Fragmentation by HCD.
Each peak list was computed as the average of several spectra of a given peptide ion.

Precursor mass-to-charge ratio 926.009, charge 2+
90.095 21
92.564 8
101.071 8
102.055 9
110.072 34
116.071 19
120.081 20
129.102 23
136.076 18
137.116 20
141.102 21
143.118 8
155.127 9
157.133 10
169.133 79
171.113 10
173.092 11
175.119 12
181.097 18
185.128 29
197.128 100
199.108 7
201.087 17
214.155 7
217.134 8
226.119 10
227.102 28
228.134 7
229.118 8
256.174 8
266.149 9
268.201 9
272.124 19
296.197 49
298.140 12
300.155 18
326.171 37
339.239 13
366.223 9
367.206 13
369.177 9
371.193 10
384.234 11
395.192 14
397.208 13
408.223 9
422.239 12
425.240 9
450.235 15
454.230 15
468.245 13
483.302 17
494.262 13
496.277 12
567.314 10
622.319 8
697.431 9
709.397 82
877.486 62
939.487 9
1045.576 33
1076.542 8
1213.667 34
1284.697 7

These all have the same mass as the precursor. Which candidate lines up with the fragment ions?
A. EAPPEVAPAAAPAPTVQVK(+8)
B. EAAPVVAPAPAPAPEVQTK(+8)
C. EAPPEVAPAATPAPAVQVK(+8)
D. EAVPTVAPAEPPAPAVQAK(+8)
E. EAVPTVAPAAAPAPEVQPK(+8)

Option: B; peptide: EAAPVVAPAPAPAPEVQTK(+8).

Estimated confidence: 99%
Peak labels: 101.07 is Imm-Q; 102.06 is a1; 137.12 is y1-H2O; 155.13 is y1; 173.09 is a2; 201.09 is b2; 256.17 is y2; 266.15 is int. PAP; 272.12 is b3; 296.20 is int. PVV; 298.14 is int. APE; 326.17 is int. PEV; 366.22 is y3-H2O; 367.21 is y3-NH3; 369.18 is b4; 384.23 is y3; 395.19 is int. PAPE; 397.21 is int. APEV; 450.24 is b5-H2O; 454.23 is int. PEVQ; 468.25 is b5; 483.30 is y4; 494.26 is int. PAPEV; 567.31 is b6; 622.32 is int. PAPEVQ; 709.40 is y6; 877.49 is y8; 1045.58 is y10; 1213.67 is y12; 1284.70 is y13